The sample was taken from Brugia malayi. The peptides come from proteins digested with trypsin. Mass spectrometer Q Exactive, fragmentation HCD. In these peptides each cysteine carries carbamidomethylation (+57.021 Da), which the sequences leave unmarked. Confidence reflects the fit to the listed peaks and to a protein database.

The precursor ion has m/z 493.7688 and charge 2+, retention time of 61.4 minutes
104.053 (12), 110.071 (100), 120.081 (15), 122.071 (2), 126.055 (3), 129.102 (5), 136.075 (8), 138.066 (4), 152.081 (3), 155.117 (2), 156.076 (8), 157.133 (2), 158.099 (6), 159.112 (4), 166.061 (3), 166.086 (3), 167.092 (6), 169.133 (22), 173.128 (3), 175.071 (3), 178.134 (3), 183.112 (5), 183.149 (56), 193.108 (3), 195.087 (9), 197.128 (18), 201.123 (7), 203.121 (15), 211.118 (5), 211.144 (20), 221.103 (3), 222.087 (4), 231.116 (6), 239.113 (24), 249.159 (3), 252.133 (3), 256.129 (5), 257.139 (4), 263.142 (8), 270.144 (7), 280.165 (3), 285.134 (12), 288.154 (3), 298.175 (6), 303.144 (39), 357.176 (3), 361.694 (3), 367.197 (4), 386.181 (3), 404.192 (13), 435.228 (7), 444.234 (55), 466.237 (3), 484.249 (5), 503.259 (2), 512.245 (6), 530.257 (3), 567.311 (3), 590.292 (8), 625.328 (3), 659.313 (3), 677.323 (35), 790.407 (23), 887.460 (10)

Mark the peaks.
y1 (166.086), y2 (303.144), y3 (404.192), y4 (503.259), y4 2+ (252.133), y5 (590.292), y6 (677.323), y7 (790.407), y8 (887.460), y8 2+ (444.234), b2 (197.128), y2-H2O (285.134), y3-H2O (386.181), y6-H2O (659.313), y8-H2O 2+ (435.228), a2 (169.133), int LS-CO (173.128), int SS (175.071), int LS-H2O (183.112), int PL-CO (183.149), int LS (201.123), int TH-CO (211.118), int PL (211.144), int TH-H2O (221.103), int TH (239.113), int LSS-H2O (270.144), int PLS-H2O (280.165), int LSS (288.154), int PLS (298.175), imm H (110.071), imm F (120.081)

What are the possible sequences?
VPLSSVTHF
Chance of being right: 0.99
Not ruled out: none

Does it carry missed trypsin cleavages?
None.